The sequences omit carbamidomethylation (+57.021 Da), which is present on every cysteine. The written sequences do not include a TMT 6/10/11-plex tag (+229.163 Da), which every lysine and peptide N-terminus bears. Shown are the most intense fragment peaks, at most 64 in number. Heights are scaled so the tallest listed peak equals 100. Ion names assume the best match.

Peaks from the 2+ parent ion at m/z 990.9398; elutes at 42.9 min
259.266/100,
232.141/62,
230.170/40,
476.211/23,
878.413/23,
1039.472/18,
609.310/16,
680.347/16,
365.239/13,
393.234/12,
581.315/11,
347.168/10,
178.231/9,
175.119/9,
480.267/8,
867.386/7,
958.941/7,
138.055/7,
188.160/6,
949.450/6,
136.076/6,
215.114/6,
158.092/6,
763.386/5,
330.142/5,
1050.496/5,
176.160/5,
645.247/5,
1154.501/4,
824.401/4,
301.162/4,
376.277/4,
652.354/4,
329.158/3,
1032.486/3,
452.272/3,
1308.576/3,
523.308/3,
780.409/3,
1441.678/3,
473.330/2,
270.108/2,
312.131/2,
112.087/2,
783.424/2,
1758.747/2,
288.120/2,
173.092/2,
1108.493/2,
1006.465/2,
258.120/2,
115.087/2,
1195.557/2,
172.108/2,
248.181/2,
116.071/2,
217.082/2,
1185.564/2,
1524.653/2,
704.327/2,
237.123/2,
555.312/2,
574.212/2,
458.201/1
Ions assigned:
y1 +R 175.119
y2 +G 232.141
y3 +N(+0.98) 347.168
y4 +E 476.211
y6 +LD 704.327
y7 +Y 867.386
y9 +AT 1039.472
y10 +N(+0.98) 1154.501
b1 +Y 393.234
b2 +S 480.267
b3 +E 609.310
b4 +A 680.347
y1-NH3 158.092
y2-NH3 215.114
y3-H2O 329.158
y3-NH3 330.142
y4-H2O 458.201
y5-NH3 574.212
y12-CH4SO 1308.576
y14-CH4SO 1524.653
b5-CH4SO 763.386
b6-CH4SO 878.413
b7-CH4SO 949.450
b8-CH4SO 1050.496
b11-CH4SO 1441.678
a1 365.239
a2 452.272
a3 581.315
a4 652.354
p-CH4SO++ 958.941
internal-AT 173.092
internal-SE 217.082
internal-SEA-H2O 270.108
internal-SEA 288.120
R-NH3 immonium 112.087
Y immonium 136.076
whole tag 230.170
Putative IDs:
* YSEAM(+15.99)N(+0.98)ATYLDEN(+0.98)GR (0.99)
Chemical formula: C80[13C]4H126N19[15N]O33S
Monoisotopic mass: 1979.8621 Da
Precursor mass error: +1.5 ppm
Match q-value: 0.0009
Protein match: Proline--tRNA ligase (proS, O31755)
Position in protein: 418-432
Species: Bacillus subtilis
Neutral mass: 1979.865 Da
Residues the ladder does not order: A7-T8, L10-D11

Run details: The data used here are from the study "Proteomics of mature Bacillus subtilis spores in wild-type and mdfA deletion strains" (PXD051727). Organism: Bacillus subtilis PY79. Conditions of this sample: strain: PY79; material: mature spores; extract: high pH reversed-phase peptide fraction; fraction: 1. The proteins had been digested by trypsin. Source instrument: Orbitrap Fusion.